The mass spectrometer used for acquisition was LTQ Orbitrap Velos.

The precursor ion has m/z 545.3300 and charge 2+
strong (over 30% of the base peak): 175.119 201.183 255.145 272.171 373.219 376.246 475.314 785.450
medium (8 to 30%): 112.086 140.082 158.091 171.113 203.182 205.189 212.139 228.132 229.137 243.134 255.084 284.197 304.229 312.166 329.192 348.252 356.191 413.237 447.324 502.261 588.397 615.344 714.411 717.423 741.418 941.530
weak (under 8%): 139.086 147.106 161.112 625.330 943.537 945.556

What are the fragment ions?
y1 (175.119), y2 (272.171), y3 (373.219), y4 (502.261), y5 (615.344), y6 (714.411), b1 (376.246), b2 (475.314), b3 (588.397), y1-NH3 (158.091), y2-NH3 (255.145), y3-NH3 (356.191), a1 (348.252), a2 (447.324), internal-IE (243.134), immonium R-NH3 (112.086)

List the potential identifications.
[iTRAQ8plex]-AVIETPR
Certainty: secure, 99%

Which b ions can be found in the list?
b1, b2 and b3.

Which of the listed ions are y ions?
y1, y2, y3, y4, y5 and y6.

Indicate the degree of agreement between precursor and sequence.
Referenced to the computed m/z of 545.3321, the error is -3.9 ppm.